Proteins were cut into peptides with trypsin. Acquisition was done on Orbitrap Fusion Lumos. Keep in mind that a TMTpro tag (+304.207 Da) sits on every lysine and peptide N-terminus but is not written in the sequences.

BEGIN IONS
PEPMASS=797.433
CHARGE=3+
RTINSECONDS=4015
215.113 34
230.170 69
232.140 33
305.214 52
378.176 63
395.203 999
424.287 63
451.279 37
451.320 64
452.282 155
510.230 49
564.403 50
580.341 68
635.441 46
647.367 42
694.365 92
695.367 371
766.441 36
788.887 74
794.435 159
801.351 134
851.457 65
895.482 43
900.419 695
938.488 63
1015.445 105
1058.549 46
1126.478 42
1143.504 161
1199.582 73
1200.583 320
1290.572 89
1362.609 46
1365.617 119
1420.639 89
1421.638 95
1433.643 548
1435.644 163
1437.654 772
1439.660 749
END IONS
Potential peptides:
1. DVQFTYPEQSQQALK, probability 90%
Modified residues: only the fixed ones | Formula: C95[13C]14H170N22[15N]4O33 | Calculated mass: 2389.2775 Da | Share of listed intensity explained: 8% | Backbone bonds with an ion: 7 of 14 | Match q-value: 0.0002 | Residues whose order the peaks leave open: D1-Q3, P7-Q12
Interpreted peaks:
ion	m/z
b4	794.435
y1	451.320
cleaved tag	305.214
y2	564.403
y3	635.441
b6	1058.549
b5	895.482
b3	647.367
a4	766.441
Apparently also in the isolation window: FQDVGSFDYGR (2+), giving y2 232.140, y3 395.203, y4 510.230, b2 580.341, b3 695.367, y7 801.351, b5 851.457, y8 900.419, b6 938.488, y9 1015.445, y10 1143.504, b8 1200.583